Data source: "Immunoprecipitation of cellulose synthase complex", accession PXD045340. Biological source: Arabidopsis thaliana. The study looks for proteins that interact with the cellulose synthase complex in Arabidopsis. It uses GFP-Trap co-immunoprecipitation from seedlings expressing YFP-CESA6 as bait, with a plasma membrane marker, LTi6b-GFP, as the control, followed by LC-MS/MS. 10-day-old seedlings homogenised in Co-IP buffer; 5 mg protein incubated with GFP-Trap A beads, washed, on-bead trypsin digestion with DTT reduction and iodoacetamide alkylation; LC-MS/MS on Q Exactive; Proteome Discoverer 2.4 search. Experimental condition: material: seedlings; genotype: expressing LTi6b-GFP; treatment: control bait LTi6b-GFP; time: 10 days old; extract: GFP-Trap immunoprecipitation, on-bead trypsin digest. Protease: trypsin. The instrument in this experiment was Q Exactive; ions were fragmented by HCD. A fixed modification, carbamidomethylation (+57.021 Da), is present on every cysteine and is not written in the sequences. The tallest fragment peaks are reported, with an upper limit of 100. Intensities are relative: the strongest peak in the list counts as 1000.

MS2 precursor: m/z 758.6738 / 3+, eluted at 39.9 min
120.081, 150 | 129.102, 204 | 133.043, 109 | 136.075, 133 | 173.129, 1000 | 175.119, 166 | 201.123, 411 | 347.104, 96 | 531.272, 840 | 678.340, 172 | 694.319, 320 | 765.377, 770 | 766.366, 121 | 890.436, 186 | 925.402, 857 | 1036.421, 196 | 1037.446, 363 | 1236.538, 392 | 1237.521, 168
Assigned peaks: 120.081 (immonium F); 133.043 (immonium C(cam)); 173.129 (a2+); 175.119 (y1+); 201.123 (b2+); 347.104 (int ACD); 531.272 (y4+); 678.340 (y5+); 765.377 (y6+); 890.436 (b8+); 925.402 (y7+); 1037.446 (y17++); 1236.538 (b11+)
ID: TVDGDRFVACDICSFPVCR, probability 90%
Modified residues: only the fixed ones
Calculated mass: 2273.0027 Da
Precursor mass error: -1.4 ppm
Backbone bonds with an ion: 8 of 18
Observed mass: 2273.000 Da
Order not shown by the fragments: T1-V2, D3-V8, A9-D11, P16-C18